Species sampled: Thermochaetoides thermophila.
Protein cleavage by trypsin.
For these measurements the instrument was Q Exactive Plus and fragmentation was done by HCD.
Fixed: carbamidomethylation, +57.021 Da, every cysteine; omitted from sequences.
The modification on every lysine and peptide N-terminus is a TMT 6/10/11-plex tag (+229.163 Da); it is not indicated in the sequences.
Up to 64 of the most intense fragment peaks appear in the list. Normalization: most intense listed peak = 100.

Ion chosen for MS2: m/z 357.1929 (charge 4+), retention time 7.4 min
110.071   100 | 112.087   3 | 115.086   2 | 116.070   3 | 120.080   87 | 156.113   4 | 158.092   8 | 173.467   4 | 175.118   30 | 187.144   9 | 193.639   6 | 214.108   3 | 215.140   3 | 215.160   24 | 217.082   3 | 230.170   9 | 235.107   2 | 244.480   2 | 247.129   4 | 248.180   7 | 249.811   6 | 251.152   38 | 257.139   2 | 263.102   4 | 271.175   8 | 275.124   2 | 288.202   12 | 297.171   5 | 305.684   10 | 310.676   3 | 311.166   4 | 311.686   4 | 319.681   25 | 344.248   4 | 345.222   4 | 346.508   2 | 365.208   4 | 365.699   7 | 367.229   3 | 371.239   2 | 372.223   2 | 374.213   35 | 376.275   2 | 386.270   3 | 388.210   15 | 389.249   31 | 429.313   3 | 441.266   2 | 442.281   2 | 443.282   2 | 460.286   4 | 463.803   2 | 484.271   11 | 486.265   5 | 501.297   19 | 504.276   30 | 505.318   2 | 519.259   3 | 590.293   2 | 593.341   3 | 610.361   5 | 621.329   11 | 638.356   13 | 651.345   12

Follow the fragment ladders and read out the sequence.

Precursor (4+) at m/z 357.1929: neutral mass 1424.742 Da.

The y series goes from the C-terminus, and its starting value is water plus a proton (19.018):
y1 175.118: +156.100 = R
y2 288.202: +113.084 = L/I
y3 389.249: +101.047 = T
y4 504.276: +115.027 = D
y5 651.345: +147.069 = F
From the last y ion to the whole peptide (MH+): 774.40 = a gap that this step does not resolve

b fragments, read from the N-terminus, starting with one proton (1.007):
b1 386.270: +385.263 = R with the terminal +229.16
b2 501.297: +115.027 = D
b3 638.356: +137.059 = H

Given the precursor mass, the b ion at 638.356 and the y ion at 651.345 break bonds that are 137.06 apart: H

The peptide RDHHFDTLR is the match, with a theoretical mass of 1424.748 Da. The mass differences alone cannot distinguish L from I.

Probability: 99%
Peaks accounted for: immonium H = 110.071, immonium R-NH3 = 112.087, immonium F = 120.080, y1-NH3 = 158.092, y1 = 175.118, internal-TL-CO = 187.144, b1^2 = 193.639, internal-TL = 215.140, internal-DT = 217.082, whole tag = 230.170, internal-FD-CO = 235.107, internal-HH-CO = 247.129, b2^2 = 251.152, internal-FD = 263.102, y2-NH3 = 271.175, internal-HH = 275.124, y2 = 288.202, b3-H2O^2 = 310.676, b3-NH3^2 = 311.166, b3^2 = 319.681, b6^3 = 346.508, y3-H2O = 371.239, y3-NH3 = 372.223, b1 = 386.270, b4^2 = 388.210, y3 = 389.249, b2-NH3 = 484.271, y4-H2O = 486.265, b2 = 501.297, y4 = 504.276, b6^2 = 519.259, a3 = 610.361, b3-NH3 = 621.329, b3 = 638.356, y5 = 651.345